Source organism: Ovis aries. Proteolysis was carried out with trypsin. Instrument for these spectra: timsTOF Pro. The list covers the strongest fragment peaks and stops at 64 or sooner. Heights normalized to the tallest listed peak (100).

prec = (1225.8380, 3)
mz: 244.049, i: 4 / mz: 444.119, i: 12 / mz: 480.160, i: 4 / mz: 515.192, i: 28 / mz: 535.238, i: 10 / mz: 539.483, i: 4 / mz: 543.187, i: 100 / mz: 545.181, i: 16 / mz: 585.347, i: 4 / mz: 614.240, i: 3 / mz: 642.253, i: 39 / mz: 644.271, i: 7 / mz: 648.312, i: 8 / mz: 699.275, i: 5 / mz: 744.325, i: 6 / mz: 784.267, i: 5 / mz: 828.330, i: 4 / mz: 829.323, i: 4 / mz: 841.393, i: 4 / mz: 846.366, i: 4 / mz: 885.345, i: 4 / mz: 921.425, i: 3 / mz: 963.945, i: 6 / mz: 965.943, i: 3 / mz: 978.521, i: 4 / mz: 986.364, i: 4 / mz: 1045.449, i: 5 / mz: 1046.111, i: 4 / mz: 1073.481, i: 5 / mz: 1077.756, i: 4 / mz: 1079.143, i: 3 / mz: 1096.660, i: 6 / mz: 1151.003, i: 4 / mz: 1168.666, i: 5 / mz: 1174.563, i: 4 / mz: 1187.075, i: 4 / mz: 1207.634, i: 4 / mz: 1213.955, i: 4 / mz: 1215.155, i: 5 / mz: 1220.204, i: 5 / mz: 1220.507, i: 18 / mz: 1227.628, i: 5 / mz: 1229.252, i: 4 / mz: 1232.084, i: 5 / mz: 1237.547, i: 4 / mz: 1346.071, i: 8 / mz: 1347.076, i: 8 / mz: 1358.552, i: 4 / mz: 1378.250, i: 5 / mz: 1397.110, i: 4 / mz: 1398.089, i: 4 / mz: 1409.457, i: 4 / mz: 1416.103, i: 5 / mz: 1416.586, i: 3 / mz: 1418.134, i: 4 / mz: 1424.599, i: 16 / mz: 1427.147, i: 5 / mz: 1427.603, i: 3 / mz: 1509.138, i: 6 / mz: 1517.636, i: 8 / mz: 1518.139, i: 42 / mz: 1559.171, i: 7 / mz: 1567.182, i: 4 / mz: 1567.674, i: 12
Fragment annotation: 535.238: y4+, 648.312: y5+, 921.425: y7+, 963.945: y15++, 1151.003: y18++, 1424.599: y24++, 1517.636: y26++, 1567.182: y27++, 444.119: b4+, 543.187: b5+, 642.253: b6+, 699.275: b7+, 828.330: b8+, 885.345: b9+, 1427.603: y11-NH3+, 1416.103: y24-NH3++, 1509.138: y26-NH3++, 515.192: a5+, 1567.674: y27++ isotope
Hits: {"C[+57.0215]GEN[-17.0265]VVGEGTGC[+57.0215]TAMDQVFHVDC[+57.0215]FTC[+57.0215]IIC[+57.0215]NNK": "40%"}
Measured neutral mass: 3674.492 Da